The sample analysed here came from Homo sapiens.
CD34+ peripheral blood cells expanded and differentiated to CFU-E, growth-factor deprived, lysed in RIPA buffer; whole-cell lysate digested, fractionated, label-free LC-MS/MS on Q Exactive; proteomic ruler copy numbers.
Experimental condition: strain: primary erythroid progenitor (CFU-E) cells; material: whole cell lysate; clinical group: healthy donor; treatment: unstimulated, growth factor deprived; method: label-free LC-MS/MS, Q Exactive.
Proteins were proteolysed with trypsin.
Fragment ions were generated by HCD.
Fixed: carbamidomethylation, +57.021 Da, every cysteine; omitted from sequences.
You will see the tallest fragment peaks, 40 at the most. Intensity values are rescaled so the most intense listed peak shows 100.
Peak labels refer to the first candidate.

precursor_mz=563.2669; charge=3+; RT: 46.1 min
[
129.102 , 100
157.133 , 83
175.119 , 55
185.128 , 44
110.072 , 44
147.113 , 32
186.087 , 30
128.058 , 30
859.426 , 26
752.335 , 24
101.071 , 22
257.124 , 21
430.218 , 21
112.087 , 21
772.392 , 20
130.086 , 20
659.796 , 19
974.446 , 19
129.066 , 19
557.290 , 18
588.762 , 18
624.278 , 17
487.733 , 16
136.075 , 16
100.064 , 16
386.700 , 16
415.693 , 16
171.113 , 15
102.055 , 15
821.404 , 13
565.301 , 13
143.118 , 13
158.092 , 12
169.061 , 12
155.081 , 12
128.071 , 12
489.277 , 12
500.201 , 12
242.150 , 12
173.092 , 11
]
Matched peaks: y1 175.119, y4 489.277, y7 772.392, y7²⁺ 386.700, y8 859.426, y8²⁺ 430.218, y9 974.446, y9²⁺ 487.733, y11²⁺ 588.762, y12²⁺ 624.278, y13²⁺ 659.796, y15²⁺ 752.335, b2 185.128, b3 242.150, y1-NH3 158.092, a2 157.133, internal-LG-CO 143.118, internal-GP 155.081, internal-LG 171.113, internal-GQ 186.087, internal-GQA 257.124, Imm-Q 101.071, Imm-E 102.055, Imm-R-NH3 112.087
Proposed peptide: ALGQAASDN[Deamidated]SGPEDAKR (confidence 0.99)
Formula: C67H110N22O29 | Share of listed intensity explained: 60% | Observed mass: 1686.779 Da | Order not shown by the fragments: A1-L2, S7-D8, G11-E13, D14-K16